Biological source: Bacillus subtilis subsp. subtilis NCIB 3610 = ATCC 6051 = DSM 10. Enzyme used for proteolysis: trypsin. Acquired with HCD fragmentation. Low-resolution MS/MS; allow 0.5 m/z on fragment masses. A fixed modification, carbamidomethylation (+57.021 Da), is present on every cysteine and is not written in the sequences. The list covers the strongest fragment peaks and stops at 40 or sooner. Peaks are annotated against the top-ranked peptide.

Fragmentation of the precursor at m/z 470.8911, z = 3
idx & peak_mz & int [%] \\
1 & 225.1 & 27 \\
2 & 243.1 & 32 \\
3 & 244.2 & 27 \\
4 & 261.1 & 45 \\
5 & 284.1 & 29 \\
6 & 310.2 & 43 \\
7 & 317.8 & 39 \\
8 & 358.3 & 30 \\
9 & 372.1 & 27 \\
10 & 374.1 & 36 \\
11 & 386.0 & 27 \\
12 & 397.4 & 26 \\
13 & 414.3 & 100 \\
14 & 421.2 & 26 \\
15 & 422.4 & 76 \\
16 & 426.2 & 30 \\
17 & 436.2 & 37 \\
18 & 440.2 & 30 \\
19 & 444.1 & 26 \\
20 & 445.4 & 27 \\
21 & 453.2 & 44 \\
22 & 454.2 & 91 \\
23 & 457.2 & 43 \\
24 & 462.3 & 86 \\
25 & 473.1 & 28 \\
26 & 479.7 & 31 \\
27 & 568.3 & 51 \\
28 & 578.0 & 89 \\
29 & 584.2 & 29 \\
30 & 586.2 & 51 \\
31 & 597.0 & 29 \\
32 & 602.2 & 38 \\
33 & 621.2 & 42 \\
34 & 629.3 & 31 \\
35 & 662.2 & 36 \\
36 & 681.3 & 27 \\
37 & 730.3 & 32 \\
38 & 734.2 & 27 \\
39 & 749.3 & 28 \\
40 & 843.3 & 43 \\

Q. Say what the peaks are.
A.
y2: 310.2
y3-NH3: 440.2
b4-H2O: 444.1
y3: 457.2
b4: 462.3
y4: 586.2
y9(2+): 597.0
b6: 662.2
y5: 749.3

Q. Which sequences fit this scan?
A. AFKDEAYEFYK
Estimated confidence: very strong